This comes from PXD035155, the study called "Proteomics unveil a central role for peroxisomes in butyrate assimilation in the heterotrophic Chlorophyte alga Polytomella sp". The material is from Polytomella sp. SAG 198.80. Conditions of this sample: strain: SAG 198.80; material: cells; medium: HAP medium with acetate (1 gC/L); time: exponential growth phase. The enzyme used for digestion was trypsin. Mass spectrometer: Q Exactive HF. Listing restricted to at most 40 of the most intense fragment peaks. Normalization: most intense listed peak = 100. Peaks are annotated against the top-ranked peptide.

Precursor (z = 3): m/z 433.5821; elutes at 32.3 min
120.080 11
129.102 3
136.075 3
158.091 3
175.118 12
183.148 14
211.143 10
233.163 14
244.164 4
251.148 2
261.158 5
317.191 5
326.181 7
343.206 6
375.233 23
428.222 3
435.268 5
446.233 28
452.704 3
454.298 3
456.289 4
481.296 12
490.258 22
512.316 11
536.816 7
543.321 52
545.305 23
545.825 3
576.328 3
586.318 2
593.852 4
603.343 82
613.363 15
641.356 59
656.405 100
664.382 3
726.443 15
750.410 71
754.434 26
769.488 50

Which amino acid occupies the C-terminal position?
Arginine, i.e. R.

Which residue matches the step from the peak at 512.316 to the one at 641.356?
Here the gap is 129.040, a match for glutamate (E) with its residue mass of 129.043.

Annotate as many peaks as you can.
y1-NH3+ (158.091), y1+ (175.118), y3+ (317.191), y4-H2O+ (428.222), y4+ (446.233), b4+ (512.316), y5+ (545.305), a5+ (613.363), b5+ (641.356), a6+ (726.443), b6+ (754.434)

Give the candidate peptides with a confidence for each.
1. RLLEELVEAAR, probability 0.99

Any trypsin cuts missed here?
Cleavage did not occur after R1; the total is 1.

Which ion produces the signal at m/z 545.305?
That's y5+ at m/z 545.305, in other words the last 5 residues (VEAAR), charge 1+.